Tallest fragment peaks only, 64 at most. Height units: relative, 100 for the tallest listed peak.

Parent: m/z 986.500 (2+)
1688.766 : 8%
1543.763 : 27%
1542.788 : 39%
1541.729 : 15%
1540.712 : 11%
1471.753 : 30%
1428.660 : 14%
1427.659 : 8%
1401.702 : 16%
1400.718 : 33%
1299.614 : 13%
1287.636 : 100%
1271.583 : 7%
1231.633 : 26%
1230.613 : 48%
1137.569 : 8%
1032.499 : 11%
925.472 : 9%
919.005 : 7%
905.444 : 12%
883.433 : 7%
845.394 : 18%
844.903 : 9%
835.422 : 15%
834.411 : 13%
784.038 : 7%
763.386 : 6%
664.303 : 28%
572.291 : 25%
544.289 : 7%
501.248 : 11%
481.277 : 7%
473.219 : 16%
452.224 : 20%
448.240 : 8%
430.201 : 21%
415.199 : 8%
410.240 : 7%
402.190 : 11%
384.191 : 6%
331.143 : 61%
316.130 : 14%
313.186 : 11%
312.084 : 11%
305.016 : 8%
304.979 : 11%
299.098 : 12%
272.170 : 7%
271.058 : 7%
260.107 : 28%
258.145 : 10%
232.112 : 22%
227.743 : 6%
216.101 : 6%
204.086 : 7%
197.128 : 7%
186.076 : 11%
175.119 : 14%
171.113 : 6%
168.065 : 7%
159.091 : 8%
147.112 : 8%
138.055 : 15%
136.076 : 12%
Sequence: C[+57.0215]VAVAAIGPVEQLPDYNR
Conf.: 0.99
Mods: carbamidomethylation on C1 | Molecular formula: C86H138N24O27S | Matched intensity: 52% | Backbone bonds with an ion: 11 of 17 | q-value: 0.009 | Neutral mass: 1970.985 Da | Order not shown by the fragments: C1-V2, P9-E11, Q12-L13, P14-D15, Y16-N17
Fragment ions:
ion	m/z
imm Y	136.076
internal VA	171.113
y1	175.119
internal PV	197.128
a2	232.112
b2	260.107
internal AVAA	313.186
b3	331.143
y3	452.224
b5	501.248
a6	544.289
b6	572.291
y5	664.303
y14-NH3 2+	763.386
y7	905.444
y10	1230.613
y11	1287.636
y12	1400.718
y13	1471.753
y14	1542.788

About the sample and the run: The proteins had been digested by trypsin. Fragmentation: HCD; instrument: Q Exactive HF-X.